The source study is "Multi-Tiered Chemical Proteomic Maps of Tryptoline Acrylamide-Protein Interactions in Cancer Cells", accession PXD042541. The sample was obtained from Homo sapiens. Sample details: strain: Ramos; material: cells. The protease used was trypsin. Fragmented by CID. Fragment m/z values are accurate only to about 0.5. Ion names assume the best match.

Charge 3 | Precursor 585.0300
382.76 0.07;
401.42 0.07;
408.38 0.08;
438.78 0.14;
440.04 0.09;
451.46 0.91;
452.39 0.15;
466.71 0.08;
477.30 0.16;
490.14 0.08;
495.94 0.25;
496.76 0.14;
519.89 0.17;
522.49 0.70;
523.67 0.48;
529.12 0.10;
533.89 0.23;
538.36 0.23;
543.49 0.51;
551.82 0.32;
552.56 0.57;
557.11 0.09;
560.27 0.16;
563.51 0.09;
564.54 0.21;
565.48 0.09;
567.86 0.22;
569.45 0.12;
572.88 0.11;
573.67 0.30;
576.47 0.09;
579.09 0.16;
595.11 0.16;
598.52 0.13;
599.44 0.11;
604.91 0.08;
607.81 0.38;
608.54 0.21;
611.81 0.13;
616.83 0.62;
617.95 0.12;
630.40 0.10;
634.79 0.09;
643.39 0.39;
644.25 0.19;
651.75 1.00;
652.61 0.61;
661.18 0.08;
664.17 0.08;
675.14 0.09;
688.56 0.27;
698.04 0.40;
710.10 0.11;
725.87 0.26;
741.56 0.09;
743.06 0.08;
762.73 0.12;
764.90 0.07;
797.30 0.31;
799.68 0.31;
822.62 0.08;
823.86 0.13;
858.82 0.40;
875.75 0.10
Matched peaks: 382.76 (y_4^2); 440.04 (y_5^2); 451.46 (y_1); 452.39 (y_1 iso1); 522.49 (y_2); 551.82 (b_7^2); 616.83 (b_8^2); 651.75 (y_3 or b_9^2); 875.75 (b_5)
Proposed peptide: DK(tmtpro)TILNLEAK(tmtpro) [strong]
PTMs: a TMTpro tag on K2 and a TMTpro tag on K10 | Theoretical neutral mass: 1752.0642 Da | Precursor mass error: +2.2 ppm | Bond coverage: 5 of 9 | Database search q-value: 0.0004 | Protein match: Inositol 1,4,5-triphosphate receptor associated 2 (IRAG2, Q12912) | Taxon: Homo sapiens | Measured neutral mass: 1752.068 Da